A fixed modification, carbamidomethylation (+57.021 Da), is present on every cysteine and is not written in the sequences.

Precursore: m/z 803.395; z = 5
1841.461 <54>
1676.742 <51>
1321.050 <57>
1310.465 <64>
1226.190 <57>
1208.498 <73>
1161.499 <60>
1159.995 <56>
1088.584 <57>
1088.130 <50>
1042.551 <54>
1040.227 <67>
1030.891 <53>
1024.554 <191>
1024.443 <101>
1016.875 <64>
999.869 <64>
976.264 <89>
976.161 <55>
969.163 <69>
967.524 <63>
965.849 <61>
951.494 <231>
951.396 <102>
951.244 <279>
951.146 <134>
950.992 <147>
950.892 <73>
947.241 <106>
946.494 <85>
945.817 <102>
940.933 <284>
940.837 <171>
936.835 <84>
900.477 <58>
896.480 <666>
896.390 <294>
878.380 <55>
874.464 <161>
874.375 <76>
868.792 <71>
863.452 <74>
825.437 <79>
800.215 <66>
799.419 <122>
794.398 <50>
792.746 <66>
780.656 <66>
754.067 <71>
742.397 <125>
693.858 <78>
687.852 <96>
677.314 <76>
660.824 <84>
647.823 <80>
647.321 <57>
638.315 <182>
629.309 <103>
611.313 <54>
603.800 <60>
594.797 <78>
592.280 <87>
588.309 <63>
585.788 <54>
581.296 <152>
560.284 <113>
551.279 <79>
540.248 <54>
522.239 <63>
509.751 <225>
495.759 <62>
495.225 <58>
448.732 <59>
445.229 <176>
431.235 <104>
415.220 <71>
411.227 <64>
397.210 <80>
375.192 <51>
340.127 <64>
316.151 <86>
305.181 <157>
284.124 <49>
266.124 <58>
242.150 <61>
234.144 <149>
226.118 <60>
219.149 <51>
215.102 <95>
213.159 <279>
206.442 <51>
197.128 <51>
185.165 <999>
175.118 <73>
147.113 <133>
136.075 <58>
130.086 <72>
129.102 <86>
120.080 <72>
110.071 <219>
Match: (ac)-LVSNHSLHETSSVFVDSLTKATCAPQHGAPGPGPADASK
Posterior probability: 60%
Could also be: something unlisted, probability 40%
Measured neutral mass: 4011.939 Da
Ions assigned: {"y1": 147.11, "y2": 234.14, "y3": 305.18, "y6": 588.31, "y10++": 448.73, "y13++": 581.30, "y15++": 693.86, "b7++": 397.21, "b22+++": 799.42, "y1-H2O": 129.10, "y1-NH3": 130.09, "immonium H": 110.07, "immonium F": 120.08}

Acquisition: The analysed material came from Homo sapiens. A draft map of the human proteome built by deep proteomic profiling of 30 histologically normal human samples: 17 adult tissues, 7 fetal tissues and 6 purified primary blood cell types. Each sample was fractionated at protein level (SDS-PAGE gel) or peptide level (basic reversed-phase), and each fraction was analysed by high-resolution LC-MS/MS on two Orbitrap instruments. Experimental condition: clinical group: histologically normal; time: adult; material: colon; extract: SDS-PAGE gel protein fractionation; method: gel fractionation, LTQ Orbitrap Elite; fraction: 09. Cleaved with trypsin. Precursor fragmentation: HCD.